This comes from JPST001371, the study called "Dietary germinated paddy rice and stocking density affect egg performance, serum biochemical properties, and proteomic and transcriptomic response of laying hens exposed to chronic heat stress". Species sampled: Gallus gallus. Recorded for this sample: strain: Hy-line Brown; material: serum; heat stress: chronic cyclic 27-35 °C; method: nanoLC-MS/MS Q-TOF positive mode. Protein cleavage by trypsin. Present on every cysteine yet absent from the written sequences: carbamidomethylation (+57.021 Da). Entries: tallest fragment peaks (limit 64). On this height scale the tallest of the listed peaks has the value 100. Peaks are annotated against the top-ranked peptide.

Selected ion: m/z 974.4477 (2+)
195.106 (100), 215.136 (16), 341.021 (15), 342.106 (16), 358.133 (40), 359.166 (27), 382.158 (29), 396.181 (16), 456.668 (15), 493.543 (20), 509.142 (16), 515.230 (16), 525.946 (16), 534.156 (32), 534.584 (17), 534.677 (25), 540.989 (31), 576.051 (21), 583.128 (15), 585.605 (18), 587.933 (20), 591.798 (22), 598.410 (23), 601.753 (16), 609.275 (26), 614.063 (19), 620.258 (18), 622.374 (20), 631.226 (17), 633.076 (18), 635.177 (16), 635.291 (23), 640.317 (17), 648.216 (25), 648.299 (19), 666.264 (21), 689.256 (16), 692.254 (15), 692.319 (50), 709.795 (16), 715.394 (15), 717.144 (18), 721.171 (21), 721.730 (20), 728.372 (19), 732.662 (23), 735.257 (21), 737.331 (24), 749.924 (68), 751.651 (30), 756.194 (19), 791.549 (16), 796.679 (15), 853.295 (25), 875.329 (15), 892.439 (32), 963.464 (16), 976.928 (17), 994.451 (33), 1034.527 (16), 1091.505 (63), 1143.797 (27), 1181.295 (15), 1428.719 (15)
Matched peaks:
* 635.291 = y5
* 692.319 = y6 +G
* 892.439 = y8 +SL
* 963.464 = y9 +A
* 1091.505 = y10 +Q
Putative peptide: LQDNADSIQASLGPYAER (0.90)
Mods: none
Precursor mass error: -27.0 ppm
Cleavages seen: 5 of 17
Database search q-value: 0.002
Order taken from the database: L1-I8, S11-L12, P14-R18